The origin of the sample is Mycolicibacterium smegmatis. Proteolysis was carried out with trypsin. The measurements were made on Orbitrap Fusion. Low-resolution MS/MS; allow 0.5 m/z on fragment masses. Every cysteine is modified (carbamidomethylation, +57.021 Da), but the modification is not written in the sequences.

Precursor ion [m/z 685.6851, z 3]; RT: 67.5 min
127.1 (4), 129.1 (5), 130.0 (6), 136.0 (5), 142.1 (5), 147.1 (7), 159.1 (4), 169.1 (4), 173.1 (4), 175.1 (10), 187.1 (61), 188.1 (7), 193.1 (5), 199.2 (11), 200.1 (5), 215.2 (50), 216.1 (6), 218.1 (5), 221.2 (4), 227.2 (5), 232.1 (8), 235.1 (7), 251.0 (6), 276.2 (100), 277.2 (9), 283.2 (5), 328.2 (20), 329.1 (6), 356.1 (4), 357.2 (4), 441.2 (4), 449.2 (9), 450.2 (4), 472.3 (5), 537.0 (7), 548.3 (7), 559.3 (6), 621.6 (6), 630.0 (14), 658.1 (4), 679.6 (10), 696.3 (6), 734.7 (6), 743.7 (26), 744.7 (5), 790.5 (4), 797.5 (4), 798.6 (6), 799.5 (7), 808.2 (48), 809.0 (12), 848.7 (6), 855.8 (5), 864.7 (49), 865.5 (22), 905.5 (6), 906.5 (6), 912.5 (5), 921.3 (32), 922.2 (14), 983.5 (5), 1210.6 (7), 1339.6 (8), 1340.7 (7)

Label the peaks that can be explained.
175.1 y1 +R
276.2 y2 +T
559.3 y5 +PAD
696.3 y6 +H
537.0 y9++ +GYR
630.0 y10++ +W
679.6 y11++ +V
743.7 y12++ +Q
808.2 y13++ +E
864.7 y14++ +L
921.3 y15++ +L
215.2 b2 +DV
328.2 b3 +L
441.2 b4 +L
983.5 b8
1339.6 y11-H2O
187.1 a2
136.0 Y immonium
159.1 W immonium

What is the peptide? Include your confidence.
- DVLLEQVWGYRHPADTR - 99%

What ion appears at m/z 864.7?
Identity of m/z 864.7: y14++ - the last 14 residues (LEQVWGYRHPADTR), charge 2+.